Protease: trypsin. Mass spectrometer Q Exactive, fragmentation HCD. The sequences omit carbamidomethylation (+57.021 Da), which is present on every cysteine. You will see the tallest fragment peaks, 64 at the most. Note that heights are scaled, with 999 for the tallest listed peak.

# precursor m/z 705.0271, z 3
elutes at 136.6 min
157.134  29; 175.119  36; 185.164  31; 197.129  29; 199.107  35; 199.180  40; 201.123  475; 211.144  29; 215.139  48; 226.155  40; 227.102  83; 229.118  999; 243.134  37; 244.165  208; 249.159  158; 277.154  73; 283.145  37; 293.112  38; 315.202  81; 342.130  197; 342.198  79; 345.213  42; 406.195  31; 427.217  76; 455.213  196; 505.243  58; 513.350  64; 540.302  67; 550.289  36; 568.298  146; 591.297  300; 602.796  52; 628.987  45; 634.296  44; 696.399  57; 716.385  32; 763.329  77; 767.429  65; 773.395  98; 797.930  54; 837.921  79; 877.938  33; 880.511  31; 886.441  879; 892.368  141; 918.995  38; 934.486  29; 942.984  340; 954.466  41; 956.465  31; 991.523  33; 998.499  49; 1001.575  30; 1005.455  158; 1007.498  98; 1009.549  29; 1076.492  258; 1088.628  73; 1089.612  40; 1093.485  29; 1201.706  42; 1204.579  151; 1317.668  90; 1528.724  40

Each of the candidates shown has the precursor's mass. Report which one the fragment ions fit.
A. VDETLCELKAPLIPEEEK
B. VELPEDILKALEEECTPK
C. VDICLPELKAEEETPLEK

Option B: VELPEDILKALEEECTPK.

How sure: 99%
Peak identities: {"internal TP": 199.11, "a(2)": 201.12, "internal LP": 211.14, "internal EL-CO": 215.14, "y(2)-H2O": 226.16, "internal PE": 227.10, "b(2)": 229.12, "internal EL": 243.13, "y(2)": 244.17, "internal PED": 342.13, "b(3)": 342.20, "y(3)": 345.21, "internal LPED": 455.21, "y(4)": 505.24, "a(5)": 540.30, "b(5)-H2O": 550.29, "b(5)": 568.30, "y(15)+++": 591.30, "y(10)++": 602.80, "y(16)+++": 628.99, "y(6)": 763.33, "y(13)++": 773.40, "y(14)++": 837.92, "y(15)++": 886.44, "y(7)": 892.37, "y(16)++": 942.98, "y(17)-H2O++": 998.50, "y(8)": 1005.46, "y(17)++": 1007.50, "y(9)": 1076.49, "y(10)": 1204.58, "y(11)": 1317.67}